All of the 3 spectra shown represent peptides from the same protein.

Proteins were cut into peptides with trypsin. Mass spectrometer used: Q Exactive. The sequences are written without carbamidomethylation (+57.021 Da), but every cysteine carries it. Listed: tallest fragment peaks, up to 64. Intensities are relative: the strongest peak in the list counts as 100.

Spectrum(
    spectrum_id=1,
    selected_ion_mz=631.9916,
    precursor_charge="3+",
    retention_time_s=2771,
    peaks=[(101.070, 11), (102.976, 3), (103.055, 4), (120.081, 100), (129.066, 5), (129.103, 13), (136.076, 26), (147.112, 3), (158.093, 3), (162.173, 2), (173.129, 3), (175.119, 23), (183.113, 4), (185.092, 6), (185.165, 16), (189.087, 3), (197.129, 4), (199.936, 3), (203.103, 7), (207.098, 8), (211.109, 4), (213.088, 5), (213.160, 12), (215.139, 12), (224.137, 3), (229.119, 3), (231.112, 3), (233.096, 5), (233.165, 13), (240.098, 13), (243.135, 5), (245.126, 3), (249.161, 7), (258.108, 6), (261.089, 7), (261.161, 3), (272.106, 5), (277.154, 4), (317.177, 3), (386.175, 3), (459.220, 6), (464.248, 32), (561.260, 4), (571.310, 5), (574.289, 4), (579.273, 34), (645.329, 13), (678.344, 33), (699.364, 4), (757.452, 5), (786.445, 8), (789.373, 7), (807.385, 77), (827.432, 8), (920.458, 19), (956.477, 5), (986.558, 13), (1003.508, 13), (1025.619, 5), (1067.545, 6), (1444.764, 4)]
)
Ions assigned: 175.119 is y1, 464.248 is y4, 579.273 is y5, 678.344 is y6, 807.385 is y7, 920.458 is y8, 1067.545 is y9, 213.160 is b2, 571.310 is b5, 699.364 is b6, 827.432 is b7, 158.093 is y1-NH3, 245.126 is y2-NH3, 561.260 is y5-H2O, 789.373 is y7-H2O, 956.477 is b8-H2O, 185.165 is a2, 185.092 is internal-TT-H2O, 189.087 is internal-TS, 197.129 is internal-LT-H2O, 203.103 is internal-TT, 211.109 is internal-EV-H2O, 215.139 is internal-LT, 229.119 is internal-EV, 233.165 is internal-FI-CO, 240.098 is internal-QE-H2O, 243.135 is internal-IE, 258.108 is internal-QE, 261.161 is internal-FI, 101.070 is Q immonium, 120.081 is F immonium
Proposed sequence: VLTQEQQFIEVDTTSR (prob. 0.99)

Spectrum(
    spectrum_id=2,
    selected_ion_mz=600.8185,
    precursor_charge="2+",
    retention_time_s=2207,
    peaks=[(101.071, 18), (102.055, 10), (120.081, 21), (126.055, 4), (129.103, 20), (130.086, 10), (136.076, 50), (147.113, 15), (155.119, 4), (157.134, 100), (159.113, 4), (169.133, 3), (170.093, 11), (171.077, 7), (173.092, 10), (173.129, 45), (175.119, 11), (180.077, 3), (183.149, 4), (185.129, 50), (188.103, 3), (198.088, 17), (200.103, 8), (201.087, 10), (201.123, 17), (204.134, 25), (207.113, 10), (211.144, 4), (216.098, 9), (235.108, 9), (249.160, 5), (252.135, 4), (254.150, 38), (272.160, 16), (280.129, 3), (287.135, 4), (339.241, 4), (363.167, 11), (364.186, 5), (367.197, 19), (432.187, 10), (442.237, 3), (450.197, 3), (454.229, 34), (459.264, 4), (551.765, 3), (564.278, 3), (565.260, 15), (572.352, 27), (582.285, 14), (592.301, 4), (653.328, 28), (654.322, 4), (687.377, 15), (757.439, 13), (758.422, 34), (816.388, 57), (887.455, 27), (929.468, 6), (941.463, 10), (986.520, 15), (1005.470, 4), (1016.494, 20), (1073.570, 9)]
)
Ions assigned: 147.113 is y1, 204.134 is y2, 367.197 is y3, 454.229 is y4, 582.285 is y5, 653.328 is y6, 816.388 is y7, 929.468 is y8, 1016.494 is y9, 185.129 is b2, 272.160 is b3, 129.103 is y1-H2O, 130.086 is y1-NH3, 564.278 is y5-H2O, 565.260 is y5-NH3, 254.150 is b3-H2O, 157.134 is a2, 592.301 is parent-NH3^2, 173.129 is internal-LS-CO, 188.103 is internal-QS-CO, 198.088 is internal-QS-H2O, 200.103 is internal-AQ, 201.123 is internal-LS, 207.113 is internal-YA-CO, 216.098 is internal-QS, 235.108 is internal-YA, 287.135 is internal-AQS, 363.167 is internal-YAQ, 364.186 is internal-SIY, 450.197 is internal-YAQS, 101.071 is Q immonium, 136.076 is Y immonium
Proposed sequence: ALSIYAQSYGK (prob. 0.99)

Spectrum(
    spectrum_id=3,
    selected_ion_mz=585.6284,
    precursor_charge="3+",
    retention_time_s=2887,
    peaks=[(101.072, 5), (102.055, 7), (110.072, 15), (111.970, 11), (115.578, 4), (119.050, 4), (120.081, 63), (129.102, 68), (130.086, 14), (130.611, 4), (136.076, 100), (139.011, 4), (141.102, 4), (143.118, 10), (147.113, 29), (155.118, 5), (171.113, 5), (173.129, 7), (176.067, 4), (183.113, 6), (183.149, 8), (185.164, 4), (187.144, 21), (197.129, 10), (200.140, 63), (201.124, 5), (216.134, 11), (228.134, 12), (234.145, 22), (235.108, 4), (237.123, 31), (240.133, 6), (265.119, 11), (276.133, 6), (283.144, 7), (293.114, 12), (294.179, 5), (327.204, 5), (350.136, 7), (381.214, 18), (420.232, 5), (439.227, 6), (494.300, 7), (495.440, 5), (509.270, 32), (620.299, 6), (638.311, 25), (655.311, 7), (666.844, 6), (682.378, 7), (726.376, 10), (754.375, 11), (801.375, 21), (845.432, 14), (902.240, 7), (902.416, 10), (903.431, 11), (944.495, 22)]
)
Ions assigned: 147.113 is y1, 234.145 is y2, 381.214 is y3, 509.270 is y5, 638.311 is y6, 801.375 is y7, 902.416 is y8, 439.227 is b3, 655.311 is b5, 754.375 is b6, 129.102 is y1-H2O, 130.086 is y1-NH3, 216.134 is y2-H2O, 620.299 is y6-H2O, 276.133 is b4-NH3^2, 726.376 is a6, 173.129 is internal-VT-CO, 183.113 is internal-VT-H2O, 201.124 is internal-VT, 235.108 is internal-FS, 237.123 is internal-TY-CO, 265.119 is internal-TY, 293.114 is internal-YE, 350.136 is internal-YEG, 102.055 is E immonium, 120.081 is F immonium, 136.076 is Y immonium
Proposed sequence: KFYESVVTYEGAFSK (prob. 0.99)

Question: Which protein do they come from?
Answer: Protein HflC (TPE_2039, S6A158, Treponema pedis).

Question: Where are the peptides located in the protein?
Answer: VLTQEQQFIEVDTTSR (99-114), KFYESVVTYEGAFSK (122-136), ALSIYAQSYGK (295-305).

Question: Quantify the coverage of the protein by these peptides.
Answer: The protein has 343 residues and they cover 42 of them (12%).